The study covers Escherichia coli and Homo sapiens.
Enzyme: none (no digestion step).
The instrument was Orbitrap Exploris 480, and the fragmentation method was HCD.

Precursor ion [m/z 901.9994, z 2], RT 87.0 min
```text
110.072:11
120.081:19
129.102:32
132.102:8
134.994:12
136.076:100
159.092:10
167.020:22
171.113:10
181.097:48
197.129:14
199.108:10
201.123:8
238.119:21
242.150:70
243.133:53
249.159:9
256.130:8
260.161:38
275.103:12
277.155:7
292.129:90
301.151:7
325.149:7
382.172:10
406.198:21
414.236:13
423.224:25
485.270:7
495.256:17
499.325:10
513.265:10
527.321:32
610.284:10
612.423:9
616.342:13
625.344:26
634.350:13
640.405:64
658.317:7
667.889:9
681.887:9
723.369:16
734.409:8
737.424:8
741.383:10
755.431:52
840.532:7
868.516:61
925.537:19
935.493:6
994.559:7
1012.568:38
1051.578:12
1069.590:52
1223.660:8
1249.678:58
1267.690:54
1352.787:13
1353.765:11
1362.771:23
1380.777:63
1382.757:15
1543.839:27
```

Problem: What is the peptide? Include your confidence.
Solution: KGDLLIDIGSGPTIYQL
Match confidence: confident
Could also be: none in contention

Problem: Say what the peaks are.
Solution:
  136.076 imm. Y
  292.129 int YQ
  242.150 y(2)-H2O
  640.405 b(6)
  1380.777 b(14)
  868.516 b(8)
  1249.678 b(13)-H2O
  1267.690 b(13)
  243.133 y(2)-NH3
  755.431 b(7)
  1069.590 b(11)
  181.097 int PT-H2O
  1012.568 b(10)
  260.161 y(2)
  527.321 b(5)
  1543.839 b(15)
  625.344 b(13)-H2O++
  423.224 y(3)
  1362.771 b(14)-H2O
  406.198 y(3)-NH3
  238.119 int GPT-H2O
  925.537 b(9)
  414.236 b(4)
  1352.787 a(14)
  634.350 b(13)++
  1051.578 b(11)-H2O
  171.113 int IG
  199.108 int PT
  499.325 a(5)
  249.159 int IY-CO
  681.887 b(14)-H2O++
  737.424 b(7)-H2O
  256.130 int GPT
  132.102 y(1)
  734.409 y(6)
  301.151 b(3)
  277.155 int IY
  994.559 b(10)-H2O
  935.493 y(9)

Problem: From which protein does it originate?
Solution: Nicotinamide N-methyltransferase (NNMT, P40261, Homo sapiens), residues 55 to 71.

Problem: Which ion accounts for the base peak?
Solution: The peak at m/z 136.076 is imm. Y: the immonium ion of tyrosine.

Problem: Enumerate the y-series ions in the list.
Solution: y1, y2, y3, y6 and y9.

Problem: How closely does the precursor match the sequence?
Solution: +0.9 ppm, based on a calculated m/z of 901.9986.